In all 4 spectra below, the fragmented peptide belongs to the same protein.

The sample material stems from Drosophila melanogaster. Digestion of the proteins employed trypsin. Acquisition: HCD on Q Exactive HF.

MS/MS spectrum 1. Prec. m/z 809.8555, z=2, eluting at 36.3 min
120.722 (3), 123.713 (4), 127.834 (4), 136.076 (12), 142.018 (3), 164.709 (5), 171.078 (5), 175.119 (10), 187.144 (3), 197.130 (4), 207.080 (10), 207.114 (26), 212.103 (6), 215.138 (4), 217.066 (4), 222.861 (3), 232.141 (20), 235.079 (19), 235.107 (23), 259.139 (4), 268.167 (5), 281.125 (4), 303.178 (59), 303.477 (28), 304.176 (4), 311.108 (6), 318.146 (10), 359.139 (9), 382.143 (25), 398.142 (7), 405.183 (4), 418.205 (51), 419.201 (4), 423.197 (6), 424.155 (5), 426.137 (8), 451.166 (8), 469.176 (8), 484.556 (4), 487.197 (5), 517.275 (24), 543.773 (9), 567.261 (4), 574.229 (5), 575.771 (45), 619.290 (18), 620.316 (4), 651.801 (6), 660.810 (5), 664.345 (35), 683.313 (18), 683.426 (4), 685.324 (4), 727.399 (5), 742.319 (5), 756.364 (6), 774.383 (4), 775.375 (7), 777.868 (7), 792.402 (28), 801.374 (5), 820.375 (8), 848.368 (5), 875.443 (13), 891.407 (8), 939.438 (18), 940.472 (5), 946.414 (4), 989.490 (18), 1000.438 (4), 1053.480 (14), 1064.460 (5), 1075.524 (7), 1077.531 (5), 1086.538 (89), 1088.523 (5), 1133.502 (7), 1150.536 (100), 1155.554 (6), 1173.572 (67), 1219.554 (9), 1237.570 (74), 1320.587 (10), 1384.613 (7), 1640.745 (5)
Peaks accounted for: y1 = 175.119 | y2 = 232.141 | y3 = 303.178 | y4 = 418.205 | y5 = 517.275 | y6 = 664.345 | y7 = 792.402 | y8 = 939.438 | y9 = 1053.480 | y10 = 1150.536 | y10++ = 575.771 | y11 = 1237.570 | y11++ = 619.290 | y12 = 1384.613 | b2 = 235.107 | b3 = 382.143 | b4 = 469.176 | y7-NH3 = 775.375 | y8-CH4SO = 875.443 | y9-CH4SO = 989.490 | y10-CH4SO = 1086.538 | y10-NH3 = 1133.502 | y10-CH4SO++ = 543.773 | y10-NH3++ = 567.261 | y11-CH4SO = 1173.572 | y11-H2O = 1219.554 | b3-CH4SO = 318.146 | b4-H2O = 451.166 | a2 = 207.114 | internal PN = 212.103 | internal YM[Oxidation] = 311.108 | internal PNM[Oxidation] = 359.139 | internal YM[Oxidation]S = 398.142 | internal PNM[Oxidation]Q = 487.197 | imm Y = 136.076
Ranking:
1. AYM[Oxidation]SPNM[Oxidation]QFVDAGR (confident)

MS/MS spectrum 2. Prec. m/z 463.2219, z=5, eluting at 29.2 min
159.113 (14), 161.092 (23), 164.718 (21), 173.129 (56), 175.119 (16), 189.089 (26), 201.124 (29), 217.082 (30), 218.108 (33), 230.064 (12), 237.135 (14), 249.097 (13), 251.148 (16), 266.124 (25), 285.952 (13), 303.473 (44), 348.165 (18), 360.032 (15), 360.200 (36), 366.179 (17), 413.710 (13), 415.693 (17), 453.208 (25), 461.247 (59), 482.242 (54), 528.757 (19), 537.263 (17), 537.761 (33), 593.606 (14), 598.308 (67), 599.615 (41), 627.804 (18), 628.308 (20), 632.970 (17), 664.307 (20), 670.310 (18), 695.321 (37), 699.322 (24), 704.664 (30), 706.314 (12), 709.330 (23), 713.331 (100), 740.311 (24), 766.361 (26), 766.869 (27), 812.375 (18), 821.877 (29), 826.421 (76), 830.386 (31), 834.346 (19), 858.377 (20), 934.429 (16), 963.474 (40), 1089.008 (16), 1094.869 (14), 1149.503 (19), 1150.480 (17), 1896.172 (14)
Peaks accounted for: y1 = 175.119 | y3 = 360.200 | y4 = 461.247 | y5 = 598.308 | y6 = 713.331 | y7 = 826.421 | y7++ = 413.710 | y8 = 963.474 | y8++ = 482.242 | y10++ = 627.804 | y11++ = 709.330 | y12++ = 766.361 | y13++ = 830.386 | y14+++ = 599.615 | y17+++ = 704.664 | b2 = 201.124 | y6-H2O = 695.321 | y6-H2O++ = 348.165 | y9-H2O++ = 537.263 | y9-NH3++ = 537.761 | y13-NH3++ = 821.877 | a2 = 173.129 | internal TS-CO = 161.092 | internal TS = 189.089 | internal SE = 217.082 | internal VH = 237.135 | internal HQ = 266.124 | internal EVH = 366.179 | internal SEVH = 453.208 | y10++ isotope = 628.308 | y12++ isotope = 766.869
Ranking:
1. VTSEVHQNYYQHLDHTGQR (confident)

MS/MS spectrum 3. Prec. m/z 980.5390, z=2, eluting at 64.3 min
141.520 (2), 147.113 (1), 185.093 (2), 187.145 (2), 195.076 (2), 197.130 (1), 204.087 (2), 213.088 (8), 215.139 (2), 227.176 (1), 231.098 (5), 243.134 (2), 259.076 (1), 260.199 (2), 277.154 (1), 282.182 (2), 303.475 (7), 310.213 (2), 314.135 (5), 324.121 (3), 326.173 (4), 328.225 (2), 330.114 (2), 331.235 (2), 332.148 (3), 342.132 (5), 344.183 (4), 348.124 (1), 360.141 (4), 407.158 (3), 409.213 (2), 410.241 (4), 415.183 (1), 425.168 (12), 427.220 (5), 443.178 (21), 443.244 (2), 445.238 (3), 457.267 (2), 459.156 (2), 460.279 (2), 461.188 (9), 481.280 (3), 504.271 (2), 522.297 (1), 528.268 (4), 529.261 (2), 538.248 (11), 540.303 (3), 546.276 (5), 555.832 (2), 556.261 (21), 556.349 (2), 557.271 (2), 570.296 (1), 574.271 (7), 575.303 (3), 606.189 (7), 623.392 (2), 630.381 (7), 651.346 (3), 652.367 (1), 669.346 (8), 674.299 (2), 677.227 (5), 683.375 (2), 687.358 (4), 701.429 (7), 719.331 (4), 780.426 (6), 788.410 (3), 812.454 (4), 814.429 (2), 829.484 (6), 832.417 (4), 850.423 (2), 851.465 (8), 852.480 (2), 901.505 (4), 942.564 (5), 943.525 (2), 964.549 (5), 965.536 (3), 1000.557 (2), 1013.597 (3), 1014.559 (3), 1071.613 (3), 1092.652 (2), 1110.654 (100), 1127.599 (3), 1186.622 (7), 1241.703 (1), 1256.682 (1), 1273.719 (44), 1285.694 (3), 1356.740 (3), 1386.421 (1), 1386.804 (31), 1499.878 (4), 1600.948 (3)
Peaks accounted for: y1 = 147.113 | y2 = 260.199 | y3 = 331.235 | y4 = 460.279 | y6 = 630.381 | y7 = 701.429 | y8 = 829.484 | y9 = 942.564 | y10 = 1013.597 | y11 = 1110.654 | y11++ = 555.832 | y12 = 1273.719 | y13 = 1386.804 | y14 = 1499.878 | y15 = 1600.948 | b2 = 231.098 | b3 = 360.141 | b4 = 461.188 | b5 = 574.271 | b6 = 687.358 | b7 = 850.423 | y8-NH3 = 812.454 | y11-H2O = 1092.652 | y12-NH3 = 1256.682 | b2-H2O = 213.088 | b3-H2O = 342.132 | b4-H2O = 443.178 | b5-H2O = 556.261 | b6-H2O = 669.346 | b7-H2O = 832.417 | a3 = 332.148 | a5 = 546.276 | internal TI-CO = 187.145 | internal TI-H2O = 197.130 | internal TI = 215.139 | internal IL = 227.176 | internal LE = 243.134 | internal LY = 277.154 | internal PAI = 282.182 | internal TIL-H2O = 310.213 | internal ETI-H2O = 326.173 | internal TIL = 328.225 | internal ETI = 344.183 | internal PAIQ = 410.241 | internal ETIL = 457.267 | internal PAIQA = 481.280
Ranking:
1. ETETILYPAIQAGLEALK (confident)

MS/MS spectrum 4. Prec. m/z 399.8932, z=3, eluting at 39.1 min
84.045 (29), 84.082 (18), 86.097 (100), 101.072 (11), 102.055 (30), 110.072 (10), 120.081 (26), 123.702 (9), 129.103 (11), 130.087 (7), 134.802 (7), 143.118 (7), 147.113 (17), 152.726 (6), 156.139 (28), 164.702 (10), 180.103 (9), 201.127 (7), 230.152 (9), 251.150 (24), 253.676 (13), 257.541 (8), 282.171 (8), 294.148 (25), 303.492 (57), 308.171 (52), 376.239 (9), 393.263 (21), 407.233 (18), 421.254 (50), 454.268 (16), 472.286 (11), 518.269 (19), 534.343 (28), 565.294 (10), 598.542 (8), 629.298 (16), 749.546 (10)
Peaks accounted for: y1 = 147.113 | y2 = 294.148 | y3 = 407.233 | b2 = 251.150 | b3 = 308.171 | b4 = 421.254 | b5 = 534.343 | y1-H2O = 129.103 | y1-NH3 = 130.087 | y2-CH4SO = 230.152 | y4-NH3 = 518.269 | a4 = 393.263 | imm E-H2O = 84.045 | imm K-NH3 = 84.082 | imm L/I = 86.097 | imm Q = 101.072 | imm E = 102.055 | imm H = 110.072
Ranking:
1. IHGILEQIM[Oxidation]K (confident)

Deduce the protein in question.
Secretory 24CD, isoform C (Sec24CD, M9PC99).

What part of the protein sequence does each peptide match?
AYMSPNMQFVDAGR (530-543), VTSEVHQNYYQHLDHTGQR (552-570), ETETILYPAIQAGLEALK (714-731), IHGILEQIMK (1131-1140).

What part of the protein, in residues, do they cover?
5% coverage, from 61 of 1231 residues.